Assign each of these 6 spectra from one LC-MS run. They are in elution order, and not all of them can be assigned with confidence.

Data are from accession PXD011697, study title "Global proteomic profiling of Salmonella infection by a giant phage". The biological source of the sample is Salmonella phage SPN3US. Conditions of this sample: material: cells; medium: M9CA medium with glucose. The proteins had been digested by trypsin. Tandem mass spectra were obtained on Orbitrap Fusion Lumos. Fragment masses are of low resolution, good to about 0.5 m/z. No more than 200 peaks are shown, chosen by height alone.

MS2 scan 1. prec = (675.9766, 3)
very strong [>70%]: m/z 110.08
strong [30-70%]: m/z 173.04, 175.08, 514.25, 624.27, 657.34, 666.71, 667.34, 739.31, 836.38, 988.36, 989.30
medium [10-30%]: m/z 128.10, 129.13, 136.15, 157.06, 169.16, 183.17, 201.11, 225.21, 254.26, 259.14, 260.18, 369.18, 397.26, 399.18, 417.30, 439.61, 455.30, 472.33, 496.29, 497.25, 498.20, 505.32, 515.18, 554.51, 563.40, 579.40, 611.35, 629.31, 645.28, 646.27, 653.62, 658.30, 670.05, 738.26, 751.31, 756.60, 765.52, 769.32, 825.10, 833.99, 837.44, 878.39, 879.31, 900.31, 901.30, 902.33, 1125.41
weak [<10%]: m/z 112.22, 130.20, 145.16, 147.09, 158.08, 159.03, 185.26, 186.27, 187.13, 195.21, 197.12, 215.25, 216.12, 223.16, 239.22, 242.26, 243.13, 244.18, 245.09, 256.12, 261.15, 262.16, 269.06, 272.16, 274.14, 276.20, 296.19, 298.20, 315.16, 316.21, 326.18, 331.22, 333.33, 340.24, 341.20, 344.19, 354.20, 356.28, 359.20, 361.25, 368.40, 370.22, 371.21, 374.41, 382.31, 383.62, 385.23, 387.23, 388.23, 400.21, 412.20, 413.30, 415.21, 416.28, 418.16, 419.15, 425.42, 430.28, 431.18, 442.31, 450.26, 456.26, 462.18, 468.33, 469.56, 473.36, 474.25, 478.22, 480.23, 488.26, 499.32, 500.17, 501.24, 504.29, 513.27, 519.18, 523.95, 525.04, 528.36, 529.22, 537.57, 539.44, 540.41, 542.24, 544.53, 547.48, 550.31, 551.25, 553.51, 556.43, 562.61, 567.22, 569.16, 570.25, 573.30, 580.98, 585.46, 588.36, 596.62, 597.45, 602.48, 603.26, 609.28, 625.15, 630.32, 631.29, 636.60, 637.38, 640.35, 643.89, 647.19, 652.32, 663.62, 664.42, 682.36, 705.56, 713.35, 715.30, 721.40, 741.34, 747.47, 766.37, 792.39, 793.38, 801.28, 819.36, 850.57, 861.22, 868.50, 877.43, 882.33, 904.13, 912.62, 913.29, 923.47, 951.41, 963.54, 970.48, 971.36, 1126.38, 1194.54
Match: VTASHTTAMHSYN[Deamidated]GAYASR
How sure: 95%
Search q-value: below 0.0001
Identified fragments: 175.08: y1 | 262.16: y2 | 567.22: y5 | 624.27: y6 | 739.31: y7 | 902.33: y8 | 629.31: y11^2 | 913.29: y17^2 | 201.11: b2 | 272.16: b3 | 359.20: b4 | 769.32: b8 | 900.31: b9 | 519.18: b10^2 | 157.06: y1-18 | 245.09: y2-17 | 315.16: y3-18 | 751.31: b8-18 | 173.04: a2 | 741.34: a8 | 496.29: y4 or b5 | 670.05: precursor-18^3 | 110.08: imm(H) | 136.15: imm(Y) | 625.15: y6+i

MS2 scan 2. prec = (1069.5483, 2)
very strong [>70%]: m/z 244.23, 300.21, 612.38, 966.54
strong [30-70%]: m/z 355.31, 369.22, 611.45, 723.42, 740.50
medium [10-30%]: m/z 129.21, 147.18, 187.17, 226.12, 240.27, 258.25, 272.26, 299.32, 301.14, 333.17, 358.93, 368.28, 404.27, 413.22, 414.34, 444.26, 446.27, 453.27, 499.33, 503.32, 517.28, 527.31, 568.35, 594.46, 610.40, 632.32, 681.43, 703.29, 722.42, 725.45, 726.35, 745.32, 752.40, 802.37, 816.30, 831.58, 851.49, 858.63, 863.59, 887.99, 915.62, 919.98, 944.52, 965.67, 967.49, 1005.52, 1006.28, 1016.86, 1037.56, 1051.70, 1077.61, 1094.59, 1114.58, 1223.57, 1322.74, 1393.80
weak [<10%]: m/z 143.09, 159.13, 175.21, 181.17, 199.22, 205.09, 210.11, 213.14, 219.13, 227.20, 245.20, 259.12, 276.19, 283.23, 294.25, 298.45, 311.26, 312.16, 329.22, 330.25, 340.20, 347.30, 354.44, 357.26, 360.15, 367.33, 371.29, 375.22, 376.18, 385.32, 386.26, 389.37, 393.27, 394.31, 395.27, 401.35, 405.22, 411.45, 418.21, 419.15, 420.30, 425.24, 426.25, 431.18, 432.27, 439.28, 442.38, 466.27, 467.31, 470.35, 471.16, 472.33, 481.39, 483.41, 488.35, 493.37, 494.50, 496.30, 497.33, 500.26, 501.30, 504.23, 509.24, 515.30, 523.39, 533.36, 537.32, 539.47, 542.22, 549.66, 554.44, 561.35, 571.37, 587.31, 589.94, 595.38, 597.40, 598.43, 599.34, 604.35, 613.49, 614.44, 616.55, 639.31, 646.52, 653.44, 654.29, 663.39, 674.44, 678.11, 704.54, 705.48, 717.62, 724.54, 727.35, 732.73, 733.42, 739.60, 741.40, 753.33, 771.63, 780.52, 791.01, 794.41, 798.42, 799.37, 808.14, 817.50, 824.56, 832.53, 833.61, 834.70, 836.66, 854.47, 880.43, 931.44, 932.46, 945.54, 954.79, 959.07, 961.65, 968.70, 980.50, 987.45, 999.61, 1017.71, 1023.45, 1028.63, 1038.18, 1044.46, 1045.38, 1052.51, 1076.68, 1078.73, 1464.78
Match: GEILGGM[Oxidation]AAVEQPEKPAAQ[Deamidated]PK
How sure: 98%
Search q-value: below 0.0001
Identified fragments: 147.18: y1 | 244.23: y2 | 444.26: y4 | 515.30: y5 | 612.38: y6 | 740.50: y7 | 966.54: y9 | 1094.59: y10 | 1223.57: y11 | 1322.74: y12 | 1393.80: y13 | 1464.78: y14 | 863.59: y17^2 | 919.98: y18^2 | 187.17: b2 | 300.21: b3 | 413.22: b4 | 470.35: b5 | 527.31: b6 | 674.44: b7 | 745.32: b8 | 816.30: b9 | 915.62: b10 | 1044.46: b11 | 355.31: y3-18 | 497.33: y5-18 | 722.42: y7-18 | 723.42: y7-17 | 851.49: y8-18 | 1077.61: y10-17 | 395.27: b4-18 | 509.24: b6-18 | 798.42: b9-18 | 159.13: a2 | 272.26: a3 | 385.32: a4 | 442.38: a5 | 499.33: a6 | 613.49: y6+i | 724.54: y7-17+i | 741.40: y7+i | 799.37: b9-18+i | 817.50: b9+i | 967.49: y9+i | 1045.38: b11+i | 1078.73: y10-17+i

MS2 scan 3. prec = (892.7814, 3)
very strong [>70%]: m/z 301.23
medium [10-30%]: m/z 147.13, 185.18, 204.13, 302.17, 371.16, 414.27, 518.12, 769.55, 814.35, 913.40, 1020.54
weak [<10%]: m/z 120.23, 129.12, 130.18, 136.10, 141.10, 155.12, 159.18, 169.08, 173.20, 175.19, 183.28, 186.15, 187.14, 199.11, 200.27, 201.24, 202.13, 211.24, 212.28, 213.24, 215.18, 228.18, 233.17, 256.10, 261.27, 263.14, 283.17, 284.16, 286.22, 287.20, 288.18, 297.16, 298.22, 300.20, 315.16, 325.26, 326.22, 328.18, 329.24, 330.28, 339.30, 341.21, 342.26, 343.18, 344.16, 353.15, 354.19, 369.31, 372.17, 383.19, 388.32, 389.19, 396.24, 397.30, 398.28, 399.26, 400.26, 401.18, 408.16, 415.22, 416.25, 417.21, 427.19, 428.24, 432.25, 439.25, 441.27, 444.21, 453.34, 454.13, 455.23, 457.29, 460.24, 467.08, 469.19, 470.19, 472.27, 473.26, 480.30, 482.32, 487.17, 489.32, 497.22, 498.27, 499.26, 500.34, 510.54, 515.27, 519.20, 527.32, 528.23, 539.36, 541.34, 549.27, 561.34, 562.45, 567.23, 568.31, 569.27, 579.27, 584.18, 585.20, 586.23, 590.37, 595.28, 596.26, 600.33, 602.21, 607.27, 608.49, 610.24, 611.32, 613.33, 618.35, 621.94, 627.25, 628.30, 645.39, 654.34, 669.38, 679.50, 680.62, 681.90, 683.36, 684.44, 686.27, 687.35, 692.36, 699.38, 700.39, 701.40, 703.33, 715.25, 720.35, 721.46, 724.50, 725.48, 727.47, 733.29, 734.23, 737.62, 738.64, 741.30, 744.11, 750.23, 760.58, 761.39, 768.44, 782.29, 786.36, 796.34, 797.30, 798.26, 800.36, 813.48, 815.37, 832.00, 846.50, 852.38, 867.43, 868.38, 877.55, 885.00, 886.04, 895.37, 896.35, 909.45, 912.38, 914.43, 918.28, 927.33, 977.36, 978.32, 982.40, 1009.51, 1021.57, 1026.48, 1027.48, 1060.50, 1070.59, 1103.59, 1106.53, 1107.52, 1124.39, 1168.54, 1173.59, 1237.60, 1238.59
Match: IVDAQGN[Deamidated]DVLIPGTDM[Oxidation]PAQYFLPGK
How sure: 60%
Could also be: IVDAQ[Deamidated]GNDVLIPGTDM[Oxidation]PAQYFLPGK [30%]
Identified fragments (best match): 147.13: y1 | 204.13: y2 | 301.23: y3 | 414.27: y4 | 561.34: y5 | 724.50: y6 | 1020.54: y9 | 769.55: y14^2 | 213.24: b2 | 328.18: b3 | 399.26: b4 | 527.32: b5 | 699.38: b7 | 814.35: b8 | 913.40: b9 | 1026.48: b10 | 185.18: a2 | 371.16: a4 | 136.10: imm(Y) | 415.22: y4+i | 528.23: b5+i | 815.37: b8+i | 914.43: b9+i | 1021.57: y9+i | 1027.48: b10+i

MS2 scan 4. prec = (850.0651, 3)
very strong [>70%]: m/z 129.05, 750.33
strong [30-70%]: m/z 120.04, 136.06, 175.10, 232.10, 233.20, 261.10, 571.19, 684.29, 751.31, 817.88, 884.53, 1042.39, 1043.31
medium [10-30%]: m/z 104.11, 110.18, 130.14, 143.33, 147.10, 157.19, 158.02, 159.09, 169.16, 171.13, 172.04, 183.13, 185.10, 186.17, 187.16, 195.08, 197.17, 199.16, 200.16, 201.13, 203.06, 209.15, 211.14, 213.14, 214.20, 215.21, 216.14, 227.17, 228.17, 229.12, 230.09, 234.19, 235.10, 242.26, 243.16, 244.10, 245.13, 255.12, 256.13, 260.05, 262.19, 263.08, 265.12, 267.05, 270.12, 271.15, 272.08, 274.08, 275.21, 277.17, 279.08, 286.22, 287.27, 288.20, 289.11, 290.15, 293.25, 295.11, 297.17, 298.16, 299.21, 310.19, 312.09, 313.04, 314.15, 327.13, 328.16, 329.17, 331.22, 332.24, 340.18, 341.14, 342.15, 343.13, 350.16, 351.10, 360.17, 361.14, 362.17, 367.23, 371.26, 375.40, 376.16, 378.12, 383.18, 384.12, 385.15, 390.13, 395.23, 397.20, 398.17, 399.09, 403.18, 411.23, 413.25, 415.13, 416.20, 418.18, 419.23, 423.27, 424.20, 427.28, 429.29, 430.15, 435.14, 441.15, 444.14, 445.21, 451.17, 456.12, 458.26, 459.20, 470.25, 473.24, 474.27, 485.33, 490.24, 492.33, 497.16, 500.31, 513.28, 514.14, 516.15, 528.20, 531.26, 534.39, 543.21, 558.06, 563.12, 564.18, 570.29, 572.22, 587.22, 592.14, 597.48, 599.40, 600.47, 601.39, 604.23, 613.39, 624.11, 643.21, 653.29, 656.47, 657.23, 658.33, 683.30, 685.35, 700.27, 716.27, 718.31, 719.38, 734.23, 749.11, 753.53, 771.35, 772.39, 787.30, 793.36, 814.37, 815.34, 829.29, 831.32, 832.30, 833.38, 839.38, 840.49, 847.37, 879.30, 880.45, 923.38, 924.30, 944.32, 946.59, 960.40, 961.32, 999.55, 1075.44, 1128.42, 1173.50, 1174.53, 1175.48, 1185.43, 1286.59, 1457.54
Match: IPAC[Carbamidomethyl]ELFETNAQMYEPYAMIR selected as M+1
How sure: 98%
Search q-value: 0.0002
Identified fragments: 175.10: y1 | 288.20: y2 | 419.23: y3 | 490.24: y4 | 653.29: y5 | 750.33: y6 | 879.30: y7 | 1042.39: y8 | 1173.50: y9 | 211.14: b2 | 571.19: b5 | 684.29: b6 | 831.32: b7 | 960.40: b8 | 1175.48: b10 | 753.53: b13^2 | 270.12: y2-18 | 271.15: y2-17 | 473.24: y4-17 | 183.13: a2 | 120.04: imm(F) | 136.06: imm(Y) | 685.35: b6+i | 751.31: y6+i | 880.45: y7+i | 961.32: b8+i | 1174.53: y9+i

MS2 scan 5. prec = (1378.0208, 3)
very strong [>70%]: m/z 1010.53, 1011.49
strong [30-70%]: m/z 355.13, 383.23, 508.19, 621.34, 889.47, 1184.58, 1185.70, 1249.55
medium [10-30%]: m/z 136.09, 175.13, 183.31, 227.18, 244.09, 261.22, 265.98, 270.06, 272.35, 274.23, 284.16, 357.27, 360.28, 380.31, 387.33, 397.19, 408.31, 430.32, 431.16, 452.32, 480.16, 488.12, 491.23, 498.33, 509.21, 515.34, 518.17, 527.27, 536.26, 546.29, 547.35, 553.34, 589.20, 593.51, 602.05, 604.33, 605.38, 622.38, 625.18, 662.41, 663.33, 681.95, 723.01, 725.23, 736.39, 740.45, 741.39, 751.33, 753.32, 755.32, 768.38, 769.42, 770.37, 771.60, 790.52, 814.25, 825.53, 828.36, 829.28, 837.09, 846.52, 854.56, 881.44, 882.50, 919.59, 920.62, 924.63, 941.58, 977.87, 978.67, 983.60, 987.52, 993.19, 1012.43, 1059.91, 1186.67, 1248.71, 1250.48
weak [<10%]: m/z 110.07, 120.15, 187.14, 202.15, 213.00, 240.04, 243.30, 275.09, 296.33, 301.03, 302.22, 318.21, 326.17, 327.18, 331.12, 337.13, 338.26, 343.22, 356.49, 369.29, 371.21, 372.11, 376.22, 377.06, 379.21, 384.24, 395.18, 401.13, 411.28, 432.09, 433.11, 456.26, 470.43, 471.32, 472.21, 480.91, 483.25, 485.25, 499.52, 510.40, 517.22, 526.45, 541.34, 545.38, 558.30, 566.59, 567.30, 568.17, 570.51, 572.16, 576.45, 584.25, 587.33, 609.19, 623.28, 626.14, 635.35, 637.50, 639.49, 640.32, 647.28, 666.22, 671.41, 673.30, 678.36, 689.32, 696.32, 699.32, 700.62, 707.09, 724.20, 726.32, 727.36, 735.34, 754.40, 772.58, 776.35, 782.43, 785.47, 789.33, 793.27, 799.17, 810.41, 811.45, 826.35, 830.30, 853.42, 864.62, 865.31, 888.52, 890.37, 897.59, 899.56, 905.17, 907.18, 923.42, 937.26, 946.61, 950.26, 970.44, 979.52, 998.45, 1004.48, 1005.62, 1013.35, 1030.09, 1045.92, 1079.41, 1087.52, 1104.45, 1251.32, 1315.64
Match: NQHQIFLEPEGLTSNEIYPN[Deamidated]GISTSLPFDVQM[Oxidation]QIVR
How sure: 45%
Could also be: N[Deamidated]QHQIFLEPEGLTSNEIYPNGISTSLPFDVQM[Oxidation]QIVR [30%]; NQHQIFLEPEGLTSNEIYPNGISTSLPFDVQM[Oxidation]QIVR selected as M+1 [5%]
Identified fragments (best match): 175.13: y1 | 274.23: y2 | 387.33: y3 | 515.34: y4 | 662.41: y5 | 790.52: y6 | 889.47: y7 | 1004.48: y8 | 508.19: b4 | 621.34: b5 | 768.38: b6 | 881.44: b7 | 1010.53: b8 | 919.59: b16^2 | 369.29: y3-18 | 498.33: y4-17 | 987.52: y8-17 | 491.23: b4-17 | 604.33: b5-17 | 751.33: b6-17 | 1248.71: y10 or b22^2 | 110.07: imm(H) | 120.15: imm(F) | 136.09: imm(Y) | 769.42: b6+i | 882.50: b7+i | 890.37: y7+i | 1005.62: y8+i

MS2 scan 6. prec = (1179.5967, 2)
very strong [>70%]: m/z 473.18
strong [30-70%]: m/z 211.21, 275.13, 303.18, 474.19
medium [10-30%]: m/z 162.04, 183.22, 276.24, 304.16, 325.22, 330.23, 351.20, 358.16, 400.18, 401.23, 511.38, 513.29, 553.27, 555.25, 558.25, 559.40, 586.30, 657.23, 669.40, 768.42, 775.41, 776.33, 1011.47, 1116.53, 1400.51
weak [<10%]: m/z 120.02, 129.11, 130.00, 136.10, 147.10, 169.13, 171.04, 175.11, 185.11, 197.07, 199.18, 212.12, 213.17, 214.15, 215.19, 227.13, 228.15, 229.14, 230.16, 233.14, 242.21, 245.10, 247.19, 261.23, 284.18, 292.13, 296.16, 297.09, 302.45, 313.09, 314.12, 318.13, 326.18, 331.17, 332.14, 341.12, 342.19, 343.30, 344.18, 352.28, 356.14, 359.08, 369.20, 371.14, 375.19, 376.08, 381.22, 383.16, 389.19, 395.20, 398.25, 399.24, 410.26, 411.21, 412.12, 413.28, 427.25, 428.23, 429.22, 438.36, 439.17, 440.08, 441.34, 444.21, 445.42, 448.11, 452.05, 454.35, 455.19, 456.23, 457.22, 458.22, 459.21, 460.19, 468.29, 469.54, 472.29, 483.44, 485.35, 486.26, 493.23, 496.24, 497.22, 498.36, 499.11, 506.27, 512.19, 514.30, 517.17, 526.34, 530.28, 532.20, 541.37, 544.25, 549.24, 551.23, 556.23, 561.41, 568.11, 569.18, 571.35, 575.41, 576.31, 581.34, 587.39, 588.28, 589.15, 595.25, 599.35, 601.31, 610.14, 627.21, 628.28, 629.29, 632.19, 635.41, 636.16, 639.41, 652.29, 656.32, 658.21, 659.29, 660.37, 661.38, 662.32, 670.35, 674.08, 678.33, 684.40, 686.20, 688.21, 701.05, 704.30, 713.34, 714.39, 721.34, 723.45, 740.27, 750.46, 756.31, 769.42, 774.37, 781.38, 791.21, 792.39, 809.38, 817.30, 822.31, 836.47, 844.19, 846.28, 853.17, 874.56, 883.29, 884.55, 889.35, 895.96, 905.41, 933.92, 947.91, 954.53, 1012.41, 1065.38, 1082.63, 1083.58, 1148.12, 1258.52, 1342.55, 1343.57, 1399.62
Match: [Delta:H(2)C(2)]-LYPLFDIAGPYAGADVNGFGFK
How sure: 90%
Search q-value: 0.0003
Identified fragments: 147.10: y1 | 351.20: y3 | 498.36: y4 | 555.25: y5 | 669.40: y6 | 768.42: y7 | 954.53: y9 | 1011.47: y10 | 1082.63: y11 | 1399.62: y14 | 303.18: b2 | 400.18: b3 | 513.29: b4 | 660.37: b5 | 775.41: b6 | 129.11: y1-18 | 652.29: y6-17 | 275.13: a2 | 485.35: a4 | 120.02: imm(F) | 136.10: imm(Y) | 352.28: y3+i | 401.23: b3+i | 661.38: b5+i | 670.35: y6+i | 769.42: y7+i | 776.33: b6+i | 1012.41: y10+i | 1083.58: y11+i